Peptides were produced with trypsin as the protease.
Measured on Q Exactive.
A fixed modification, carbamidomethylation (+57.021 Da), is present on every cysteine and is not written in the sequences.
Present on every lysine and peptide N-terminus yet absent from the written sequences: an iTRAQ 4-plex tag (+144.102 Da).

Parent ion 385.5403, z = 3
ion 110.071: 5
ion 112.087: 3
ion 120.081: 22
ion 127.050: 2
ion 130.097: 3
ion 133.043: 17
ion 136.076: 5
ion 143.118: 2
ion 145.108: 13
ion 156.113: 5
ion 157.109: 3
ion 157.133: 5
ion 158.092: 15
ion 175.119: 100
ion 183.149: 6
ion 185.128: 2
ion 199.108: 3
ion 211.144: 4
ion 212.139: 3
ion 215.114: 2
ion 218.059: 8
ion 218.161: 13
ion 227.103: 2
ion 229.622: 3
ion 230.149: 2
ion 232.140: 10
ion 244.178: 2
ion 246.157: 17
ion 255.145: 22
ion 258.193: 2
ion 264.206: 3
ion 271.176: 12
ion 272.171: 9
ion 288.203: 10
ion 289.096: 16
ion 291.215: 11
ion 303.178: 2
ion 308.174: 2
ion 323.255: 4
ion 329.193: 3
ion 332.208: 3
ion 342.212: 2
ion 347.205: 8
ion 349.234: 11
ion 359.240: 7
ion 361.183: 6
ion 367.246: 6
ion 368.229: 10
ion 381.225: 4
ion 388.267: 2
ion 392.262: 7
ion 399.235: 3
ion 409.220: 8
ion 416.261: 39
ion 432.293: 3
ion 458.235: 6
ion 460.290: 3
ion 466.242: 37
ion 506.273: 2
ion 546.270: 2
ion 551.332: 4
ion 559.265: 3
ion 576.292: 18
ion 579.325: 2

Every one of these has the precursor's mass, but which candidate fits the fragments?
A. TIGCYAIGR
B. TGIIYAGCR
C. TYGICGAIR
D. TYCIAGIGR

Option C.

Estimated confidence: near certain, 99%
Annotation:
m/z 175.119: y1+
m/z 288.203: y2+
m/z 359.240: y3+
m/z 416.261: y4+
m/z 576.292: y5+
m/z 246.157: b1+
m/z 409.220: b2+
m/z 466.242: b3+
m/z 579.325: b4+
m/z 157.109: y1-H2O+
m/z 158.092: y1-NH3+
m/z 271.176: y2-NH3+
m/z 342.212: y3-NH3+
m/z 399.235: y4-NH3+
m/z 559.265: y5-NH3+
m/z 218.161: a1+
m/z 381.225: a2+
m/z 551.332: a4+
m/z 157.133: int AI-CO
m/z 185.128: int AI
m/z 218.059: int CG
m/z 289.096: int CGA
m/z 112.087: imm R-NH3
m/z 133.043: imm C(cam)
m/z 136.076: imm Y
m/z 145.108: whole tag